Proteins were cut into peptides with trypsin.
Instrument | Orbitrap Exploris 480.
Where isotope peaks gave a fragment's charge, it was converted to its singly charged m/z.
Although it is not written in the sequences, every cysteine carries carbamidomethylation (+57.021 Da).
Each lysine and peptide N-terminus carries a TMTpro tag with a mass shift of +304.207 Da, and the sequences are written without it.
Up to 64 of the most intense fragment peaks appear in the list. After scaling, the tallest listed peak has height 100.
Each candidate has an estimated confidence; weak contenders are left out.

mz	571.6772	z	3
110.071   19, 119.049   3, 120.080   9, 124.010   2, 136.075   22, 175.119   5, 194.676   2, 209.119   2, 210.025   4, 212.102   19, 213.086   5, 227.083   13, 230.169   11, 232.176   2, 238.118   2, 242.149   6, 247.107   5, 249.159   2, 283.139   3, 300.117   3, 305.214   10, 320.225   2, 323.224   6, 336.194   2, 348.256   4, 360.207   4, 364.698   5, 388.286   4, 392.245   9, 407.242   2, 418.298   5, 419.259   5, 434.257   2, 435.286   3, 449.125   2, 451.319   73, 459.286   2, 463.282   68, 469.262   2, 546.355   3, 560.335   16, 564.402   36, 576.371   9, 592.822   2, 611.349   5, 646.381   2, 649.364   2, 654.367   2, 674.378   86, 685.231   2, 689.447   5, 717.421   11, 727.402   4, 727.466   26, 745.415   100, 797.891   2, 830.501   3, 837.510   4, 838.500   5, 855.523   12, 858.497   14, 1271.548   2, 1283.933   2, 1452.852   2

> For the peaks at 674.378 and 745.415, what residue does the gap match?
gap=71.037; residue=alanine (A); residue mass=71.037

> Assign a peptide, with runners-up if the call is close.
SAPNAIQYLK
Reliability: very strong

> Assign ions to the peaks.
451.319: y1 | 564.402: y2 | 727.466: y3 | 855.523: y4 | 392.245: b1 | 463.282: b2 | 560.335: b3 | 674.378: b4 | 745.415: b5 | 858.497: b6 | 837.510: y4-H2O | 838.500: y4-NH3 | 727.402: b5-H2O | 435.286: a2 | 646.381: a4 | 717.421: a5 | 830.501: a6 | 212.102: PN internal | 242.149: IQ internal | 283.139: APN internal | 136.075: imm. Y | 305.214: intact tag

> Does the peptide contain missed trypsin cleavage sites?
No.

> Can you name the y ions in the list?
y1, y2, y3 and y4.

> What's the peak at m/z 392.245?
The ion observed at m/z 392.245 is b1. It represents the first residue (S), charge 1+.